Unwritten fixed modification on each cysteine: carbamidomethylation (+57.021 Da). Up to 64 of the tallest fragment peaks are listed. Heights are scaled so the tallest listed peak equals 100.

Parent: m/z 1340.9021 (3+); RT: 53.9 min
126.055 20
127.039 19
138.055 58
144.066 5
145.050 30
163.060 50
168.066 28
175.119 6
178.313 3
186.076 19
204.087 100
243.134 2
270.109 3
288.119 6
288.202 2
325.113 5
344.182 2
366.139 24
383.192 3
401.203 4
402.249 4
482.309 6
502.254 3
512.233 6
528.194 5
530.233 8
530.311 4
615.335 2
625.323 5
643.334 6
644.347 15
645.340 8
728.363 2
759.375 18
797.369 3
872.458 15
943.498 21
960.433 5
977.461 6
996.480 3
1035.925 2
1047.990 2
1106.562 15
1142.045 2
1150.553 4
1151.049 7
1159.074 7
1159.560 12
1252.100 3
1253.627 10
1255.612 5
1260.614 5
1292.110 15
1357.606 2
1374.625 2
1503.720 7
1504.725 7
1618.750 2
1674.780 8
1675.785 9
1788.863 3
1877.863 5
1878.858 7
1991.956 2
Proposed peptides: not identified

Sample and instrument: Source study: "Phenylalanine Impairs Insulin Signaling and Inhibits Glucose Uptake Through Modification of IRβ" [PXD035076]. This sample is of Homo sapiens origin. Sample conditions: strain: HepG2; material: cells; genotype: ectopic expression of FLAG-tagged insulin receptor; extract: anti-FLAG immunoprecipitation of insulin receptor, on-bead trypsin digest. Digestion of the proteins employed trypsin. Spectra from Orbitrap Fusion Lumos, fragmentation method HCD.